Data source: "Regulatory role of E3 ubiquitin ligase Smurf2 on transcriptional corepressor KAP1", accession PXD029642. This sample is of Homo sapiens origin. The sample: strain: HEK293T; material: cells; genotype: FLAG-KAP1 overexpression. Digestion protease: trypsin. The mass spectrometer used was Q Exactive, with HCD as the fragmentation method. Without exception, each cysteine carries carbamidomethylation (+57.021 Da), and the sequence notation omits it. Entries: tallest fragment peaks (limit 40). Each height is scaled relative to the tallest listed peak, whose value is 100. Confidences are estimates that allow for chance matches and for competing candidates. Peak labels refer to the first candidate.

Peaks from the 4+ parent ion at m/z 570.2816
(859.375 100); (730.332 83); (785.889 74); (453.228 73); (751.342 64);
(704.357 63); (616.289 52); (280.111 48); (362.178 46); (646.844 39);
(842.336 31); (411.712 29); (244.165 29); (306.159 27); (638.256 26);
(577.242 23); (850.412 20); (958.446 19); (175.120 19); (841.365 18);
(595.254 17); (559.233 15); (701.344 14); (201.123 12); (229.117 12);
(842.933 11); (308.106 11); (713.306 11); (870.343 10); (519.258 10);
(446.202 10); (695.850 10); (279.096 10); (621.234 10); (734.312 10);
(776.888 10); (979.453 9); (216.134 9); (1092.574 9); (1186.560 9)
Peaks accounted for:
y2+: 244.165
b5-H2O+: 446.202
b6-H2O+: 577.242
b6+: 595.254
y11++: 646.844
y12-NH3++: 695.850
y12++: 704.357
y13-H2O++: 776.888
y13++: 785.889
y9+: 1092.574
Best match: TTGFGMIYDSLDYAKKNEPK, probability 90%
Modified residues: none | Elemental formula: C102H156N24O33S | Calculated monoisotopic mass: 2277.0987 Da | Precursor error: -0.6 ppm | Matched intensity: 26% | Bond coverage: 6 of 19 | Species: Homo sapiens | Order not shown by the fragments: T1-M6, S10-L11, D12-E18, P19-K20